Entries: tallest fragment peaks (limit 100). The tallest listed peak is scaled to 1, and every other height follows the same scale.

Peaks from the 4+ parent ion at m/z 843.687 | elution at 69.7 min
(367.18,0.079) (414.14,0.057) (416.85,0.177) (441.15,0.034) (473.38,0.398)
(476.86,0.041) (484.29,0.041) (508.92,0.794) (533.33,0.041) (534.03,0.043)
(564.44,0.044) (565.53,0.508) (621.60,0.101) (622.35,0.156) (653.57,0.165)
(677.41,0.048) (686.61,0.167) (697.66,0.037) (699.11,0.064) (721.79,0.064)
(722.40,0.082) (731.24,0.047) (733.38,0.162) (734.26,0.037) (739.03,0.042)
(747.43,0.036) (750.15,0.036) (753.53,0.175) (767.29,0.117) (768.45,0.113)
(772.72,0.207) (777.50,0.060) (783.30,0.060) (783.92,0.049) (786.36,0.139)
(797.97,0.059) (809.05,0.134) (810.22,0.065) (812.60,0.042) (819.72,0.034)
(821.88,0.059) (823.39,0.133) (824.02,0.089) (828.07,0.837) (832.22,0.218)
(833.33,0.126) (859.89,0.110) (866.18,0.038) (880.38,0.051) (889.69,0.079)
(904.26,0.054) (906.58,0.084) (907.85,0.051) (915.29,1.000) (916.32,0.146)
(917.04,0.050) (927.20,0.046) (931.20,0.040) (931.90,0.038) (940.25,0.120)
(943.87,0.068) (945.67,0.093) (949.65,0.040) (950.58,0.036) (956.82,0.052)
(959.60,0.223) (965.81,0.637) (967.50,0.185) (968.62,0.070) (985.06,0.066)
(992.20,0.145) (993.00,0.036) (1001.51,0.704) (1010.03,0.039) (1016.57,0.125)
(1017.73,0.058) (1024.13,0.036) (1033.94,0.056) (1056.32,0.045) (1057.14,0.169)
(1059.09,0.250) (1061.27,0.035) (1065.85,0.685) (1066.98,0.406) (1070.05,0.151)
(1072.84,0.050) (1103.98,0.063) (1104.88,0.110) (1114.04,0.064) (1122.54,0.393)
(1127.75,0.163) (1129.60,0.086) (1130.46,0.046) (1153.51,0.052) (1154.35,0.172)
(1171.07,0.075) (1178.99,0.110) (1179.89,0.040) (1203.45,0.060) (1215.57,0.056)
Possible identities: {"[+229.1629]-M[+15.9949]GVEAVIALLEATPDTPAC[+57.0215]VVSLNGNHAVR and a sodium ion in place of a proton (+21.982 Da), position not fixed by the fragments": "very likely"}
From protein: ATP-dependent 6-phosphofructokinase, platelet type (PFKP, Q01813)
Protein positions: 325-354
Species: Homo sapiens
Observed mass: 3370.719 Da
Ion assignments: {"b7++": 473.38, "b8++": 508.92, "b3": 533.33, "b9++": 565.53, "y6": 653.57, "b5": 733.38, "b5 M+1": 734.26, "y7": 767.29, "y22+++": 786.36, "y15++": 797.97, "y17++": 915.29, "b16++": 940.25, "b7": 945.67, "y18++": 965.81, "y9": 967.50, "y9 M+1": 968.62, "y19-H2O++": 992.20, "b8": 1016.57, "b8 M+1": 1017.73, "y20++": 1065.85, "y21++": 1122.54, "b9": 1129.60, "b9 M+1": 1130.46, "y22++": 1178.99}

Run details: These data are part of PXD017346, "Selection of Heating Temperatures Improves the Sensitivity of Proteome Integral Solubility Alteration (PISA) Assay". Organism: Homo sapiens. Sample details: material: cell line lysate. The proteins were cleaved with trypsin. Mass spectrometer: Orbitrap Fusion. Fragmentation method: CID. Expect fragment mass errors of up to 0.5 m/z.